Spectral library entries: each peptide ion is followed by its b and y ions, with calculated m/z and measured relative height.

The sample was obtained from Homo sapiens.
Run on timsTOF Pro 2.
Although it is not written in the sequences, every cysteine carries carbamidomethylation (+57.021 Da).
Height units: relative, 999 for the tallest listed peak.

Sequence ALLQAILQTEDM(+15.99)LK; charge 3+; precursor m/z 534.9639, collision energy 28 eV
-----
426.27; 643 <b4>
497.31; 999 <b5>
522.26; 957 <y4>
610.39; 483 <b6>
651.30; 508 <y5>
723.48; 330 <b7>
752.35; 745 <y6>
880.41; 440 <y7>
993.49; 542 <y8>
1177.61; 372 <y10>
-----

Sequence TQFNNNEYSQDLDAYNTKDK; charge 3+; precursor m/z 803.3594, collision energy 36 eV
-----
230.11; 872 <b2>
390.23; 425 <y3>
491.22; 627 <b4>
605.27; 478 <b5>
605.33; 521 <y5>
699.33; 872 <y12^2>
719.31; 563 <b6>
768.39; 999 <y6>
780.86; 839 <y13^2>
848.35; 308 <b7>
902.41; 638 <y15^2>
954.45; 255 <y8>
1016.45; 988 <y17^2>
1067.54; 106 <y9>
1089.98; 500 <y18^2>
1098.45; 361 <b9>
1182.56; 244 <y10>
1341.53; 117 <b11>
-----

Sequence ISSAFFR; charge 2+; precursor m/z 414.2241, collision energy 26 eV
-----
322.19; 485 <y2>
469.26; 299 <y3>
540.29; 73 <y4>
627.32; 632 <y5>
714.36; 999 <y6>
-----

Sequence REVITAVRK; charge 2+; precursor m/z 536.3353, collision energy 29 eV
-----
574.37; 636 <y5>
599.35; 389 <b5>
670.39; 130 <b6>
687.45; 999 <y6>
769.46; 818 <b7>
786.52; 623 <y7>
915.56; 661 <y8>
925.56; 571 <b8>
-----

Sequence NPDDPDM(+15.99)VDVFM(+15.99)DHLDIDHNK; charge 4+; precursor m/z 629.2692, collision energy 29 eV
-----
398.21; 186 <y3>
427.72; 230 <y7^2>
442.16; 230 <b4>
513.24; 230 <y4>
539.21; 67 <b5>
553.76; 288 <y9^2>
626.33; 111 <y5>
627.28; 178 <y10^2>
654.24; 574 <b6>
700.82; 999 <y11^2>
741.35; 137 <y6>
750.35; 291 <y12^2>
801.27; 367 <b7>
807.86; 402 <y13^2>
854.44; 105 <y7>
857.40; 204 <y14^2>
900.34; 32 <b8>
930.92; 160 <y15^2>
988.43; 29 <y16^2>
991.50; 239 <y8>
1015.37; 70 <b9>
1106.52; 248 <y9>
1114.44; 151 <b10>
1253.56; 117 <y10>
-----

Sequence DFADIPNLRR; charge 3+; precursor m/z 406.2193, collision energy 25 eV
-----
263.10; 257 <b2>
328.20; 535 <y5^2>
331.22; 328 <y2>
334.14; 186 <b3>
384.75; 775 <y6^2>
442.26; 442 <y7^2>
449.17; 780 <b4>
477.78; 999 <y8^2>
551.31; 491 <y9^2>
558.35; 273 <y4>
655.40; 824 <y5>
-----